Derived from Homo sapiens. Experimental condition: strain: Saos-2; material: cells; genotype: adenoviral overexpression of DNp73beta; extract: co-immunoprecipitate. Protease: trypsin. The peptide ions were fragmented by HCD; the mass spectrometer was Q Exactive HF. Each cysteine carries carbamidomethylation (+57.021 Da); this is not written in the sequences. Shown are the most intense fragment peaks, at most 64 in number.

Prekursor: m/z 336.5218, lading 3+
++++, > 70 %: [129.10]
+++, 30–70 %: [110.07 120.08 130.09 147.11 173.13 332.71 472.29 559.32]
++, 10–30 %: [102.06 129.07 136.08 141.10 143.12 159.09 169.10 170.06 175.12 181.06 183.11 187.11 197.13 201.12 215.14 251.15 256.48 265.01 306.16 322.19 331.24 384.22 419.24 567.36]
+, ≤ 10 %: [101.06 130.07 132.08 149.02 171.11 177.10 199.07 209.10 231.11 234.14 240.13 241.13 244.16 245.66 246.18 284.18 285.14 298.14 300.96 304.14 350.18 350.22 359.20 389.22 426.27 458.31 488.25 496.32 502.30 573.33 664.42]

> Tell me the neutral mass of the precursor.
With 1.00728 as the proton mass, (m/z − 1.00728) × 3 = 1006.544 Da.

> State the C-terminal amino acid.
K = lysine.

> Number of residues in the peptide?
Residue count: 9.

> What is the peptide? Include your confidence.
EDVPAHLVK 98%

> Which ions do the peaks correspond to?
m/z 147.11: y1
m/z 246.18: y2
m/z 496.32: y4
m/z 567.36: y5
m/z 284.18: y5^2+
m/z 664.42: y6
m/z 332.71: y6^2+
m/z 129.10: y1-H2O
m/z 130.09: y1-NH3
m/z 102.06: a1
m/z 306.16: PAH internal
m/z 322.19: AHL internal
m/z 350.22: HLV internal
m/z 419.24: PAHL internal
m/z 110.07: Imm-H